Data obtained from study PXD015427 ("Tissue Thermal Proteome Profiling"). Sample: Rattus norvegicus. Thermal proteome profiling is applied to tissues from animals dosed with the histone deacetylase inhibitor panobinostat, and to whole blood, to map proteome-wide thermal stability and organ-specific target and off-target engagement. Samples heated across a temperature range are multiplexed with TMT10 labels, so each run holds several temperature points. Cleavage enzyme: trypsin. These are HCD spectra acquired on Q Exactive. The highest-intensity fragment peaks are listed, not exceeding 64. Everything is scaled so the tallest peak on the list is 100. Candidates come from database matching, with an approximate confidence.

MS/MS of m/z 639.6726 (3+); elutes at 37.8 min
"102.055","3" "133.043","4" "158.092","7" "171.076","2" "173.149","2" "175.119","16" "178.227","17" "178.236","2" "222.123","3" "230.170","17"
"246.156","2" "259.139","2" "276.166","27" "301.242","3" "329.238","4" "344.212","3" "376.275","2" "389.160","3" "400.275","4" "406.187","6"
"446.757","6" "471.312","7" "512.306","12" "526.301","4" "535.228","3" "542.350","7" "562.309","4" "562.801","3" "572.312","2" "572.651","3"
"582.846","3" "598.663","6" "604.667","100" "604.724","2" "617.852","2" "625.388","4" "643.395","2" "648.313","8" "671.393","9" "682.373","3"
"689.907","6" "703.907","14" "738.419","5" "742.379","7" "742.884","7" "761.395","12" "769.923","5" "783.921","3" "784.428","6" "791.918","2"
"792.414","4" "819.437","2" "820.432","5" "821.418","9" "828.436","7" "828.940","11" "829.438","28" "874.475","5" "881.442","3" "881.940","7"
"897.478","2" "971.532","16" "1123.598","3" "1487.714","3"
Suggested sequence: (tmt)-NFAWK(tmt)EEYDTR
Probability correct: 0.90
Calculated mass: 1915.9834 Da
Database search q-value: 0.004
Neutral mass: 1915.996 Da
Residues the ladder does not order: F2-E6, Y8-D9
Assigned peaks:
immonium E 102.055
y1-17 158.092
y1 175.119
tag ion 230.170
y2-17 259.139
y2 276.166
b1 344.212
b6^2 617.852
b7^2 682.373
b9^2 821.418